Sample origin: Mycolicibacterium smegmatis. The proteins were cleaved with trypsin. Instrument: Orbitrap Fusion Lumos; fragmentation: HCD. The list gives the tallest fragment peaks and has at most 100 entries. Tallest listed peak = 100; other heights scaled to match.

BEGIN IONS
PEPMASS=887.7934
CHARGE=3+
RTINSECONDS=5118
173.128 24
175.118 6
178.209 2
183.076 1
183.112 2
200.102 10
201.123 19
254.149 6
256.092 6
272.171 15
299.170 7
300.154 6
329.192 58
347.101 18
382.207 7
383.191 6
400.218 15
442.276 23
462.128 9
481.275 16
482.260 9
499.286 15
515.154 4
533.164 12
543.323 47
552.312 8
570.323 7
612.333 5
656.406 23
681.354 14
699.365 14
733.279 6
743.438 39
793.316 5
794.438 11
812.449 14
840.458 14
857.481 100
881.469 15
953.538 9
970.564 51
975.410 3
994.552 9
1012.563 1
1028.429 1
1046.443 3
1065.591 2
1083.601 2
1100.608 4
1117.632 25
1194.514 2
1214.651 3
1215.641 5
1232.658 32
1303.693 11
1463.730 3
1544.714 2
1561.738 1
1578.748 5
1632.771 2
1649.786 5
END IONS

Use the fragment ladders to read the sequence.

A precursor at m/z 887.7934 with charge 3+ means a neutral mass of 2660.358 Da.

y ladder (C-terminus first), start = water + proton (19.018):
y1 175.118: +156.100 = R
y2 272.171: +97.053 = P
y3 329.192: +57.021 = G
y4 442.276: +113.084 = L/I
y5 543.323: +101.047 = T
y6 656.406: +113.083 = L/I
y7 743.438: +87.032 = S
y8 857.481: +114.043 = N
y9 970.564: +113.083 = L/I
y10 1117.632: +147.068 = F
y11 1232.658: +115.026 = D
y12 1303.693: +71.035 = A
y13 1463.730: +160.037 = C(+57.02)
y14 1578.748: +115.018 = D
y15 1649.786: +71.038 = A
Subtracting the last y ion from MH+: 1011.58 = a gap that this step does not resolve

b ions in order from the N-terminus, measured from a proton (1.007):
b2 201.123: +200.116 = possibly L/I + S, or T + V
b4 400.218: +199.095 = possibly A + Q
b5 499.286: +99.068 = V
b6 570.323: +71.037 = A
b7 699.365: +129.042 = E
b8 812.449: +113.084 = L/I
b10 1012.563: +200.114 = possibly L/I + S, or T + V
b11 1083.601: +71.038 = A
b ion 1544.714: +461.113 = a gap that this step does not resolve

Sequence with mass gaps: <200.116><199.095>VAEL<200.114>ADC[Carbamidomethyl]ADFLNSLTLGPR. Leu and Ile weigh the same, so both are written L.

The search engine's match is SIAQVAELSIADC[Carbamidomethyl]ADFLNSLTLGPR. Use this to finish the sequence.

200.116 = SI (calculated 200.116)
199.095 = AQ (calculated 199.096)
200.114 = SI (calculated 200.116)
The whole peptide comes to 2660.348 Da, against 2660.358 measured.

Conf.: confident
Interpreted peaks:
857.48: y8
329.19: y3
970.56: y9
543.32: y5
743.44: y7
1232.66: y11
1117.63: y10
173.13: a2
442.28: y4
656.41: y6
201.12: b2
347.10: internal ADC[Carbamidomethyl]
481.28: b5-18
881.47: b9-18
499.29: b5
272.17: y2
400.22: b4
840.46: y8-17
699.37: b7
681.35: b7-18
812.45: b8
794.44: b8-18
1303.69: y12
200.10: internal AQ
462.13: internal DC[Carbamidomethyl]AD
482.26: b5-17
953.54: y9-17
994.55: b10-18
552.31: b6-18
299.17: internal AQV
382.21: b4-18
570.32: b6
254.15: b3-18
383.19: b4-17
300.15: internal VAE
175.12: y1
1578.75: y14
1649.79: y15
1215.64: y11-17
1100.61: y10-17
1463.73: y13
1214.65: y11-18
1065.59: b11-18
1083.60: b11
183.11: b2-18
1632.77: y15-17
1544.71: b15
1012.56: b10
1561.74: y14-17